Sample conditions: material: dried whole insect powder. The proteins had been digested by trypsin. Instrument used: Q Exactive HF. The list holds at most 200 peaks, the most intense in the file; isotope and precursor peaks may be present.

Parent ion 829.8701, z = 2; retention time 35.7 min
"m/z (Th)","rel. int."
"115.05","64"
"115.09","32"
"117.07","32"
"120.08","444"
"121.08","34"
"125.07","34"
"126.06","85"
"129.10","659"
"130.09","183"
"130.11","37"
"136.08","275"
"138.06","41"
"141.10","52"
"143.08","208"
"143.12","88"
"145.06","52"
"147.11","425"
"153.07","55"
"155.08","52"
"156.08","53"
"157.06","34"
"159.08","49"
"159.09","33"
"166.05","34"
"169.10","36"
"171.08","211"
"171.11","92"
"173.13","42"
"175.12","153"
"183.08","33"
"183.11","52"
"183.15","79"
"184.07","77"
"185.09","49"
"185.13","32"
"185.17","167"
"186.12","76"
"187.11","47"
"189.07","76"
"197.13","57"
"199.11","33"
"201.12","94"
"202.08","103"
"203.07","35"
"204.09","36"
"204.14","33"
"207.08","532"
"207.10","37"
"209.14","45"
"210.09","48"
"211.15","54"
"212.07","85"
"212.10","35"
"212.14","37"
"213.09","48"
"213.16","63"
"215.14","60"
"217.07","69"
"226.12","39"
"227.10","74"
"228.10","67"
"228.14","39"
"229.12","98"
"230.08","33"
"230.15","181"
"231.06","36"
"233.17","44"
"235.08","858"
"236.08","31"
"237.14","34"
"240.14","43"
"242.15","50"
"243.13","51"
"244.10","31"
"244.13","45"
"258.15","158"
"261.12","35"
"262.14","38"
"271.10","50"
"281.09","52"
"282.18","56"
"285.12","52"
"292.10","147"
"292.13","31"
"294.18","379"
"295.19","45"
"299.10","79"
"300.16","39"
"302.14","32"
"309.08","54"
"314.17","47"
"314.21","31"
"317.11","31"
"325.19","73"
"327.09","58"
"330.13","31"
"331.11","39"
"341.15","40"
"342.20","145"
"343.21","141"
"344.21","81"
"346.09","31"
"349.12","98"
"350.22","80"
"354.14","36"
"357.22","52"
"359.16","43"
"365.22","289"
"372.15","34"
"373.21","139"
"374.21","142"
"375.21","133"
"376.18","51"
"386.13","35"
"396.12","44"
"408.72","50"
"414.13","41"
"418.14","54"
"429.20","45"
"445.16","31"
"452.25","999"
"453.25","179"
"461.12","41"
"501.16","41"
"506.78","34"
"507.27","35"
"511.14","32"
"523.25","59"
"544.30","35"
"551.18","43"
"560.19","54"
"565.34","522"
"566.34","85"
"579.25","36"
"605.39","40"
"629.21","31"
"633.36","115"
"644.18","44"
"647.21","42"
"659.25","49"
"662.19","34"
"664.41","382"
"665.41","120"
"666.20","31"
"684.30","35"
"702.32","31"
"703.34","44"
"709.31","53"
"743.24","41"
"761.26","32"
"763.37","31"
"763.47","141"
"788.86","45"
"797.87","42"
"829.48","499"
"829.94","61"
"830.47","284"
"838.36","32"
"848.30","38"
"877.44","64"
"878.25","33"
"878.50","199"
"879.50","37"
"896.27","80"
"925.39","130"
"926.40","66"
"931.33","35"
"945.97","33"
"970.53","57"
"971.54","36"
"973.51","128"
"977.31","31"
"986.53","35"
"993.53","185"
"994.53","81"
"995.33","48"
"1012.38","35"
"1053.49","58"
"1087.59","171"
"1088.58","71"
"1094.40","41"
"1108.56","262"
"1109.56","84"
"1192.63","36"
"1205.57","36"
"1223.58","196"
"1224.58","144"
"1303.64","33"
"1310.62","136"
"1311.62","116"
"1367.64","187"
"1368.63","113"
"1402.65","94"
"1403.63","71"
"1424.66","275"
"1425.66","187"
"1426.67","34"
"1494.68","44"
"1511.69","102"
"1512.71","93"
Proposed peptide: M(ox)SGGSDDDDVVISAFK (99%)
PTMs: oxidation on M1 | Formula: C68H107N17O29S | Backbone bonds with an ion: 15 of 15 | Source protein: Myosin regulatory light chain (A0A9E7YWL6) | Position in protein: 124-139 | Precursor neutral mass: 1657.726 Da
Assigned peaks: y1 = 147.11, y2 = 294.18, y3 = 365.22, y4 = 452.25, y5 = 565.34, y6 = 664.41, y7 = 763.47, y8 = 878.50, y9 = 993.53, y10 = 1108.56, y11 = 1223.58, y12 = 1310.62, y13 = 1367.64, y14 = 1424.66, y15 = 1511.69, b2 = 235.08, b3 = 292.10, b4 = 349.12, b6 = 551.18, b7 = 666.20, b9 = 896.27, b10 = 995.33, b11 = 1094.40, y1-18 = 129.10, y1-17 = 130.09, y11-18 = 1205.57, y15-17 = 1494.68, b2-64 = 171.08, b2-18 = 217.07, b3-64 = 228.10, b4-64 = 285.12, b4-18 = 331.11, b5-64 = 372.15, b5-18 = 418.14, b9-18 = 878.25, b10-64 = 931.33, b10-18 = 977.31, a2 = 207.08, parent-64^2 = 797.87, internal GG = 115.05, internal SG-28 = 117.07, internal SG = 145.06, internal SA = 159.08, internal IS-28 = 173.13, internal IS-18 = 183.11, internal SGG-18 = 184.07, internal VI-28 = 185.17, internal IS = 201.12, internal SGG = 202.08, internal SD = 203.07, internal VI = 213.16, internal DD = 231.06, internal DVV = 314.17, internal GGSD = 317.11, internal DDV = 330.13, internal DDD = 346.09, internal DDVV = 429.20, internal DDDV = 445.16, internal DDDD = 461.12, imm. F = 120.08, imm. F+i = 121.08, y1-18+i = 130.11, b2+i = 236.08, y2+i = 295.19, y4+i = 453.25, y5+i = 566.34, y6+i = 665.41, y8+i = 879.50, y9+i = 994.53, y10+i = 1109.56, y11+i = 1224.58, y12+i = 1311.62, y14+i = 1425.66, y14+2i = 1426.67